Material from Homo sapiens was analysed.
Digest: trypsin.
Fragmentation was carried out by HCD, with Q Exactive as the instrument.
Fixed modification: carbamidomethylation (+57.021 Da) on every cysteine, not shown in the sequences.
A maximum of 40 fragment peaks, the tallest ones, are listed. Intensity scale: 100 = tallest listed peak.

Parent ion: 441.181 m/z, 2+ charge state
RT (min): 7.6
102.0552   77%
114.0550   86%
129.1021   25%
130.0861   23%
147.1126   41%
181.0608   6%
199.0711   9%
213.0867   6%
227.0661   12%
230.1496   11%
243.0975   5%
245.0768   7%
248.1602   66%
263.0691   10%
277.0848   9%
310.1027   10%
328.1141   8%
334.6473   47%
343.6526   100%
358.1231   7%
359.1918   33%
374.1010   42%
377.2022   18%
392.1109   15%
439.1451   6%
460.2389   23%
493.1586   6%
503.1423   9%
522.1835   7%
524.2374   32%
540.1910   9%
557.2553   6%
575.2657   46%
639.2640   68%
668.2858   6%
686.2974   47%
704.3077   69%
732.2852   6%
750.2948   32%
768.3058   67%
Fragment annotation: 147.1126: y1+; 248.1602: y2+; 377.2022: y3+; 524.2374: y4+; 639.2640: y5+; 768.3058: y6+; 114.0550: b1+; 243.0975: b2+; 358.1231: b3+; 129.1021: y1-H2O+; 130.0861: y1-NH3+; 230.1496: y2-H2O+; 359.1918: y3-H2O+; 460.2389: y4-CH4SO+; 575.2657: y5-CH4SO+; 704.3077: y6-CH4SO+; 750.2948: y6-H2O+; 227.0661: internal-ED-H2O; 245.0768: internal-ED; 263.0691: internal-DM[Oxidation]; 277.0848: internal-M[Oxidation]E; 374.1010: internal-EDM[Oxidation]-H2O; 392.1109: internal-EDM[Oxidation]; 493.1586: internal-DM[Oxidation]ET; 102.0552: imm E
Proposed peptides:
1) [Acetyl]-AEDM[Oxidation]ETK - 99%
Modified residues: acetylation on the N-terminus and oxidation on M4
Calculated monoisotopic mass: 880.3484 Da
Share of listed intensity explained: 75%
Bond coverage: 6 of 6
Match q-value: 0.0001
Residues whose order the peaks leave open: none